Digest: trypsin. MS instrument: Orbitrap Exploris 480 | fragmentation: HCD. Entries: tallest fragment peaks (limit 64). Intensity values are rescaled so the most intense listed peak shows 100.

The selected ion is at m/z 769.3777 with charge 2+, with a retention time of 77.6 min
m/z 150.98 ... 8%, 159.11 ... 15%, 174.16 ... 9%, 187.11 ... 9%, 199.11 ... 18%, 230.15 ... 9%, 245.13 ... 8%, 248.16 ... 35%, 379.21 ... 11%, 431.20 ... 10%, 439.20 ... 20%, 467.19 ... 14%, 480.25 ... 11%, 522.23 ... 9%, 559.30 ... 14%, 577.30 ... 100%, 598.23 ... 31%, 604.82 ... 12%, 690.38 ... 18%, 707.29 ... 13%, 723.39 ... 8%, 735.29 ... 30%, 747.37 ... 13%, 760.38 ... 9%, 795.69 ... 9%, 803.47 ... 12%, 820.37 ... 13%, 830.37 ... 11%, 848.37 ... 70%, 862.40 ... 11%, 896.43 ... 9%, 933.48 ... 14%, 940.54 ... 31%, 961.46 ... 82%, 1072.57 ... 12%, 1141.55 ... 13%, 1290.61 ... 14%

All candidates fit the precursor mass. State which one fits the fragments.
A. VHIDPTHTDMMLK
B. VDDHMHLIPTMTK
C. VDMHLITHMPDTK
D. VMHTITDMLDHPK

Selected: B, VDDHMHLIPTMTK. b and y ions matched in the spectrum: 0 for A, 14 for B, 2 for C and 0 for D.

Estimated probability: 0.99
Marked peaks:
248.16,y2
379.21,y3
480.25,y4
577.30,y5
690.38,y6
803.47,y7
940.54,y8
604.82,y10^2
467.19,b4
598.23,b5
735.29,b6
848.37,b7
961.46,b8
1290.61,b11
230.15,y2-H2O
559.30,y5-H2O
830.37,b7-H2O
1141.55,b10-H2O
187.11,a2
439.20,a4
707.29,a6
820.37,a7
760.38,precursor-H2O^2
199.11,PT internal
431.20,PTMT internal